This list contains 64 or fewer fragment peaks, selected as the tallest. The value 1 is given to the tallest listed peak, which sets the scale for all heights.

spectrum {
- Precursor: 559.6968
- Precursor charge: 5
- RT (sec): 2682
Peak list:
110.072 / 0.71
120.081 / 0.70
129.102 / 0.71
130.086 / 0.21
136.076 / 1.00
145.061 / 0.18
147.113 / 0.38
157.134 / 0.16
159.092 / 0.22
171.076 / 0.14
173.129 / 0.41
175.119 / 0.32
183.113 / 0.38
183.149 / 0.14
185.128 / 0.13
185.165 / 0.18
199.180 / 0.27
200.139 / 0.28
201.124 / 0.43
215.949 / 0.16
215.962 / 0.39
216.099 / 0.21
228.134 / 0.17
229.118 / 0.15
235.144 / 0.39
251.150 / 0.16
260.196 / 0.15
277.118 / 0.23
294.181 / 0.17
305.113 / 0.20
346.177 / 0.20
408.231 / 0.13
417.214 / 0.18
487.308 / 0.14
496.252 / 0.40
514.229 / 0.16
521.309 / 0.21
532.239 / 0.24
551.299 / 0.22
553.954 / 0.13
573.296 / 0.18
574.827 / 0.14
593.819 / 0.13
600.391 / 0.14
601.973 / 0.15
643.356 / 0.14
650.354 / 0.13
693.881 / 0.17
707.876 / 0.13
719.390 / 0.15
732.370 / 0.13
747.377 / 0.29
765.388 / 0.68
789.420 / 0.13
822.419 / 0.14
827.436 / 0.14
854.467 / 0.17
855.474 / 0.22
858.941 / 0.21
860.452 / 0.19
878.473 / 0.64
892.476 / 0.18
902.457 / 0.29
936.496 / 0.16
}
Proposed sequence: TVAHSPTALISGGTDTHLVFRPLM[Oxidation]EK
Estimated confidence: 0.99
Formula: C123H200N34O38S; Monoisotopic mass: 2793.4483 Da; Mass error: -0.3 ppm; Explained intensity: 51%; Bond coverage: 13 of 25; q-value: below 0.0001; Protein: U3 small nucleolar RNA-associated protein 4 homolog (UTP4, Q969X6); Neutral mass: 2793.448 Da; Order not fixed by the main ion series: T1-V2, A3-S5, P6-A8, G13-D15, L18-V19, R21-E25
Marked peaks: imm(H) (110.072); imm(F) (120.081); y1-H2O (129.102); y1-NH3 (130.086); internal SG (145.061); y1 (147.113); internal AL-CO (157.134); a2 (173.129); b2-H2O (183.113); internal AL (185.128); b2 (201.124); internal GGT (216.099); internal HL (251.150); b5 (496.252); y14+++ (553.954); y9++ (574.827); y16+++ (601.973); y10++ (643.356); y11++ (693.881); b8-H2O (747.377); b8 (765.388); y6 (789.420); y15++ (858.941); b9 (878.473); y16++ (902.457); y7 (936.496)

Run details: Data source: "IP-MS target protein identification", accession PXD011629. Peptides were produced with trypsin as the protease. The experiment used HCD for fragmentation.